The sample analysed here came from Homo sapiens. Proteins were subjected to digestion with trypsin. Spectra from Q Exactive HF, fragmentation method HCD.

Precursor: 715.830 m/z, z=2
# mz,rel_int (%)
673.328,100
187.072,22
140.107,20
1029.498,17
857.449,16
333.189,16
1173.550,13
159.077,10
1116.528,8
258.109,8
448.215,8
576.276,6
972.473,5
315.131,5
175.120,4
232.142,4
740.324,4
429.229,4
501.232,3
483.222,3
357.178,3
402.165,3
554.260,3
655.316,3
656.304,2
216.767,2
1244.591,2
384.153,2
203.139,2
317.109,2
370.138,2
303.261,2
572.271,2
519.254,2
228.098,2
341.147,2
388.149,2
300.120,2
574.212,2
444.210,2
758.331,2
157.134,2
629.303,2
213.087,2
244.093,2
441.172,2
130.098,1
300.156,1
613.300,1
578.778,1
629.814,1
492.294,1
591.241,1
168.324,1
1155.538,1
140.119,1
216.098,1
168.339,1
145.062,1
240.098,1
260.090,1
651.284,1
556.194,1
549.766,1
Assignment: DAAGSGDK[Propionyl]PGADTGR (90%)
Modifications: propionylation on K8
Share of listed intensity explained: 83%
Bond coverage: 13 of 14
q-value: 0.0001
Protein's organism: Homo sapiens
Neutral mass: 1429.645 Da
Order not fixed by the main ion series: D1-A2
Fragment ions: 145.062: int(GS) | 159.077: a(2) | 175.120: y(1) | 187.072: b(2) | 216.098: int(AGS) | 232.142: y(2) | 240.098: b(3)-H2O | 244.093: int(GAD) | 258.109: b(3) | 260.090: int(SGD) | 300.156: int(DK[Propionyl]) | 315.131: b(4) | 317.109: int(GSGD) | 333.189: y(3) | 341.147: int(PGAD) | 357.178: int(GDK[Propionyl]) | 384.153: b(5)-H2O | 402.165: b(5) | 429.229: y(8) 2+ | 441.172: b(6)-H2O | 444.210: int(SGDK[Propionyl]) | 448.215: y(4) | 483.222: b(11)-H2O 2+ | 519.254: y(5) | 549.766: y(11)-H2O 2+ | 574.212: b(7) | 576.276: y(6) | 655.316: y(7)-H2O | 656.304: y(7)-NH3 | 673.328: y(7) | 740.324: b(8)-H2O | 758.331: b(8) | 857.449: y(8) | 972.473: y(9) | 1029.498: y(10) | 1116.528: y(11) | 1155.538: y(12)-H2O | 1173.550: y(12) | 1244.591: y(13)